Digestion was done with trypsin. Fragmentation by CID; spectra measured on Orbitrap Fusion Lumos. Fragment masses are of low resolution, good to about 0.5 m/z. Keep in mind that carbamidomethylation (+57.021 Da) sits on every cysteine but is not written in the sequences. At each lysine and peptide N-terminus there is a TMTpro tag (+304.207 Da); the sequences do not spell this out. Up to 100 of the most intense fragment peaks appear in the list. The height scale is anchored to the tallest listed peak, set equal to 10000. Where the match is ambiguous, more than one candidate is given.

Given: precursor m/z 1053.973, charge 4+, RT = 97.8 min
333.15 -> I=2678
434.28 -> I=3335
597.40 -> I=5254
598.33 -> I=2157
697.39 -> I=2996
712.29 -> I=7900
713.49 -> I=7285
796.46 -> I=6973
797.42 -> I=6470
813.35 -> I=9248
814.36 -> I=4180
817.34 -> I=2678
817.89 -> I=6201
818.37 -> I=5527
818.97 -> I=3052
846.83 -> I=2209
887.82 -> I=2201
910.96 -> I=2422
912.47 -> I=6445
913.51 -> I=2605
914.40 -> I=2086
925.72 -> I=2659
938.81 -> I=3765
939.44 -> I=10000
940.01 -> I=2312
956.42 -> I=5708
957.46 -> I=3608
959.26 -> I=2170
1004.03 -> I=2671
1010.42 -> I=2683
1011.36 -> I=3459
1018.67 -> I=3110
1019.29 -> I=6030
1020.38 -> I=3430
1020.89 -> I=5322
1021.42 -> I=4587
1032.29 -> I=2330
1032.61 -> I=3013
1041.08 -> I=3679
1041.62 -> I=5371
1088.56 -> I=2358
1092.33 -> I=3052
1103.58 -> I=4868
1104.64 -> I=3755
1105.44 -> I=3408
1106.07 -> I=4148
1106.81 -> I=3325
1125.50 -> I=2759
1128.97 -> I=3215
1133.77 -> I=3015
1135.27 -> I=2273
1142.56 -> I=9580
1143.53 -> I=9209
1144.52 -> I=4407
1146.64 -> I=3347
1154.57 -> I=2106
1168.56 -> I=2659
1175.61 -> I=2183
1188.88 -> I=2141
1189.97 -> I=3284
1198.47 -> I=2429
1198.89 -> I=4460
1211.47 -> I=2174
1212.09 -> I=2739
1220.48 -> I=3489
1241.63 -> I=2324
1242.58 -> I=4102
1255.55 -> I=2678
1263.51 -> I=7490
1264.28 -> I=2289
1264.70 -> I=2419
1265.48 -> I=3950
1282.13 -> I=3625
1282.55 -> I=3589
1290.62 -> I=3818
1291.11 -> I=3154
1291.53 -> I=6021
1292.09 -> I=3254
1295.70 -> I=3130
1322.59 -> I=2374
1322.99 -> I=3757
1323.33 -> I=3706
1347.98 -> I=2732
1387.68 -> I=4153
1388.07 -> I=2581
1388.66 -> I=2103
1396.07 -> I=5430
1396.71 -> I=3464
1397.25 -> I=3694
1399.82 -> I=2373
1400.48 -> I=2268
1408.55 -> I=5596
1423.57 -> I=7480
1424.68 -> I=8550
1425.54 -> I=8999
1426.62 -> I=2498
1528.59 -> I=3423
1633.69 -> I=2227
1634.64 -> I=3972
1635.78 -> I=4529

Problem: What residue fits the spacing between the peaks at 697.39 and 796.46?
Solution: Observed difference: 99.07. Matching residue: valine (V). Residue mass: 99.07.

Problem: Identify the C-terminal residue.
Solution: R (arginine).

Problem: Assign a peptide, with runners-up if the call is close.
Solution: FMNVCFCCPIGQGYGLTESCGAGTVTEVTDYTTGR
Reliability: 99%

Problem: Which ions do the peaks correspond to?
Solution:
mz,ion
333.15,y3+
434.28,y4+
597.40,y5+
598.33,y5+ iso1
697.39,b3+
712.29,y6+
796.46,b4+
813.35,y7+
814.36,y7+ iso1
887.82,y17++
912.47,y8+
913.51,y8+ iso1
956.42,b5+
957.46,b5+ iso1
1041.62,y9+
1103.58,b6+
1104.64,b6+ iso1
1125.50,y10-NH3+
1142.56,y10+
1198.47,y23++
1241.63,y11+
1263.51,b7+ or b19++
1290.62,y25++
1396.07,y27++
1399.82,y13+
1423.57,b8+
1633.69,b10+

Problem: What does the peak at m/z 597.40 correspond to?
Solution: Identity of m/z 597.40: y5+ - the last 5 residues (YTTGR), charge 1+.